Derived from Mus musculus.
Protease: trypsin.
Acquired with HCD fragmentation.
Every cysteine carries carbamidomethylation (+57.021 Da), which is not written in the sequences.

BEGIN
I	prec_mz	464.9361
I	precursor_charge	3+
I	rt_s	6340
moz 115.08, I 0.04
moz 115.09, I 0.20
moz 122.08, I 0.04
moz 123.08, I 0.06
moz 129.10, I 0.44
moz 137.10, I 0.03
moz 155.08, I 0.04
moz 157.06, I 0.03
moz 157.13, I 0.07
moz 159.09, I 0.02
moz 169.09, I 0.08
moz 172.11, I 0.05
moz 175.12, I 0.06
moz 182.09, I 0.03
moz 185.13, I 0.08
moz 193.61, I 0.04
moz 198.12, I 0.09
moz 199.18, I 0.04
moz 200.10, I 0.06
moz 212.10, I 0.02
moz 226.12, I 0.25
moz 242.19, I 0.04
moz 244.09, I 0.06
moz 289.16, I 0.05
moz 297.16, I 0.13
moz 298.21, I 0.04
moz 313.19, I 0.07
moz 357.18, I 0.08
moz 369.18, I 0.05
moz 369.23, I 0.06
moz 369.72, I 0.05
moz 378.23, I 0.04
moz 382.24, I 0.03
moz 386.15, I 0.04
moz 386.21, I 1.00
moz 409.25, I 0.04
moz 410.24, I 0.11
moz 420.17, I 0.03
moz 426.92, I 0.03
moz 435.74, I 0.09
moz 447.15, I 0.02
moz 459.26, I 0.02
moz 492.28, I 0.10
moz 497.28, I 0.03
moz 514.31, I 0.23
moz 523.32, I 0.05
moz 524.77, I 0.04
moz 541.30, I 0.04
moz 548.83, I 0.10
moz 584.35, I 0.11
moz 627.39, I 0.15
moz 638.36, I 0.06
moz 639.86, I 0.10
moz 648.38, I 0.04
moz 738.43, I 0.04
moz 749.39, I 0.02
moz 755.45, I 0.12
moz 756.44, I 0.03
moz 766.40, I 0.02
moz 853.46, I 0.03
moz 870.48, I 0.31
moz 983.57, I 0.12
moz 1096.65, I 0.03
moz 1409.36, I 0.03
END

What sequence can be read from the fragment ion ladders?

For precursor m/z 464.9361 and charge 3+: neutral mass 1391.786 Da.

Start at 19.018 (water plus a proton) and follow the y series from the C-terminus:
y1 175.12: +156.10 = R
y? 289.16: +114.04 = a mass that would fit N, or G + G
y? 386.21: +97.05 = P
y? 514.31: +128.10 = K
y? 627.39: +113.08 = L/I
y? 755.45: +128.06 = Q
y? 870.48: +115.03 = D
y? 983.57: +113.09 = L/I
y? 1096.65: +113.08 = L/I
Going from the last y ion to the whole peptide (MH+): 296.14 = a gap that this step does not resolve

b series read N-terminus first; origin at a proton (1.007):
b2 226.12: +225.11 = a gap, perhaps P + Q
b3 297.16: +71.04 = A
b4 410.24: +113.08 = L/I
b5 523.32: +113.08 = L/I
b6 638.36: +115.04 = D
b7 766.40: +128.04 = Q

Putting the steps together: <gap 225.11>ALLDQLKP<gap 114.04>R. This is not a full sequence. Each L may be isoleucine.

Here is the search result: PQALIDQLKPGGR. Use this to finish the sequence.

225.11: PQ, 225.111 by calculation
114.04: GG, 114.043 by calculation
The whole peptide comes to 1391.788 Da, against 1391.786 measured.

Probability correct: 99%
Labelled peaks:
175.12 → y1
289.16 → y3
386.21 → y4
193.61 → y4++
514.31 → y5
627.39 → y6
755.45 → y7
378.23 → y7++
870.48 → y8
435.74 → y8++
983.57 → y9
492.28 → y9++
1096.65 → y10
548.83 → y10++
584.35 → y11++
648.38 → y12++
226.12 → b2
297.16 → b3
410.24 → b4
523.32 → b5
638.36 → b6
766.40 → b7
497.28 → y5-NH3
738.43 → y7-NH3
853.46 → y8-NH3
639.86 → y12-NH3++
749.39 → b7-NH3
198.12 → a2
382.24 → a4
459.26 → parent-NH3+++
155.08 → internal-PG
157.13 → internal-AL-CO
172.11 → internal-QA-CO
185.13 → internal-AL
200.10 → internal-QA
212.10 → internal-PGG
242.19 → internal-LK
244.09 → internal-DQ
298.21 → internal-ALI
313.19 → internal-QAL
357.18 → internal-IDQ